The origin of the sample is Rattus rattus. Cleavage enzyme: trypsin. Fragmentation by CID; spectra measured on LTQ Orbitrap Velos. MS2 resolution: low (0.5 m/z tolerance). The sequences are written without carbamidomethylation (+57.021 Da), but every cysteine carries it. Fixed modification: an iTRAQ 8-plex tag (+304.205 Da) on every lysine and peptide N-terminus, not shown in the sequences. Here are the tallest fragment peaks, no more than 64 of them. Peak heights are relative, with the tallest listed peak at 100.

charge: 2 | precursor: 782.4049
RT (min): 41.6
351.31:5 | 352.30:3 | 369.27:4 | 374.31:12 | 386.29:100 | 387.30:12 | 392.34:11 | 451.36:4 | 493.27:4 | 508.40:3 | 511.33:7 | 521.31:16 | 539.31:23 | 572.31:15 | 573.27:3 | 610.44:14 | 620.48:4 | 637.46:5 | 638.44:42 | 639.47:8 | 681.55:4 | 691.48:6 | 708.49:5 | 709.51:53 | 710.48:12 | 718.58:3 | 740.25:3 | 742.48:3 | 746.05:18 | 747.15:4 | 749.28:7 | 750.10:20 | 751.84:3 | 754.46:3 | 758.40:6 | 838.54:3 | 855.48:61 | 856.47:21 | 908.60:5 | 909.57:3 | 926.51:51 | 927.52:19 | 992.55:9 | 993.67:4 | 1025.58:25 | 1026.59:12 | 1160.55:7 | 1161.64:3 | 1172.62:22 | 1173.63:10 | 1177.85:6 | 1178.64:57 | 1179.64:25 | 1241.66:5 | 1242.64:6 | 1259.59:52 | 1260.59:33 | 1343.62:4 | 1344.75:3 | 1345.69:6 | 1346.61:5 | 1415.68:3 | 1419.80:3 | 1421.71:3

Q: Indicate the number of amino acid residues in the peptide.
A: Peptide length = 13 residues.

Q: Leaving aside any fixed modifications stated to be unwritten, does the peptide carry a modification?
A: Negative.

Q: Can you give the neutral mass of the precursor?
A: (m/z − 1.00728) × 2 = 1562.795 Da.

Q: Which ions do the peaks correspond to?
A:
mz,ion
351.31,y7++
369.27,y4-NH3+
386.29,y4+
387.30,y4+ isotope
392.34,b1+
511.33,a2+
521.31,b2-H2O+
539.31,b2+
572.31,y6+
573.27,y6+ isotope
610.44,a3+
620.48,b3-H2O+
638.44,b3+
639.47,b3+ isotope
681.55,a4+
691.48,b4-H2O+
709.51,b4+
710.48,b4+ isotope
758.40,y8+
838.54,y9-NH3+
855.48,y9+
856.47,y9+ isotope
908.60,y10-H2O+
926.51,y10+
927.52,y10+ isotope
992.55,b7+
993.67,b7+ isotope
1025.58,y11+
1026.59,y11+ isotope
1172.62,y12+
1173.63,y12+ isotope
1178.64,b9+
1179.64,b9+ isotope

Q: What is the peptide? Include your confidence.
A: SFVAPGEADGPGR
How sure: 0.99